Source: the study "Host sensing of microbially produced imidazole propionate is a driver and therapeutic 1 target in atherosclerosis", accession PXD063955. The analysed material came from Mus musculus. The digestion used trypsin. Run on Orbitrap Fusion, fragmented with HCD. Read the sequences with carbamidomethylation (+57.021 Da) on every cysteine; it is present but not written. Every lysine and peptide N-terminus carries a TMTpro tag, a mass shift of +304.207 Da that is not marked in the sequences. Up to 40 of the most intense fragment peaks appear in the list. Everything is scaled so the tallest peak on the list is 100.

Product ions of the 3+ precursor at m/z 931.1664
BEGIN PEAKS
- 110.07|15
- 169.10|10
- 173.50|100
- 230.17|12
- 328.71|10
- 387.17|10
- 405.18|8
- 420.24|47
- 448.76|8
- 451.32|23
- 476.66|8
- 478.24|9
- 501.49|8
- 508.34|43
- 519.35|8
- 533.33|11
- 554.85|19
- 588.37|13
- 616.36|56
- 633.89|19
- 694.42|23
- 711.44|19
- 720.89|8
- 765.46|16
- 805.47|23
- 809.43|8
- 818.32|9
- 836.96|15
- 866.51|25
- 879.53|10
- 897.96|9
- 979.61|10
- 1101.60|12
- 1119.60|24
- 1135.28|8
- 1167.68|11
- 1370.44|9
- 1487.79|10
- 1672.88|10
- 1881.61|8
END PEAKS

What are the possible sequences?
  DPVPGYSVPAAEHSTITAWGK, 0.99

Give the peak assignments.
616.36 b3 | 420.24 b1 | 508.34 y2 | 866.51 y5 | 1119.60 b8 | 451.32 y1 | 694.42 y3 | 765.46 y4 | 836.96 y13++ | 110.07 H immonium | 588.37 a3 | 1101.60 b8-H2O | 1167.68 y8 | 1487.79 b12 | 169.10 internal PA | 979.61 y6 | 897.96 b15-H2O++ | 405.18 internal PGYS

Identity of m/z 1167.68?
The ion y8 gives the peak at m/z 1167.68; it corresponds to the last 8 residues (STITAWGK), charge 1+.

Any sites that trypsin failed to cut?
The peptide contains none.

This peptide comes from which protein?
Nicotinamide phosphoribosyltransferase (Nampt, Q99KQ4), residues 235 to 255.

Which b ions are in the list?
b1, b3, b8 and b12.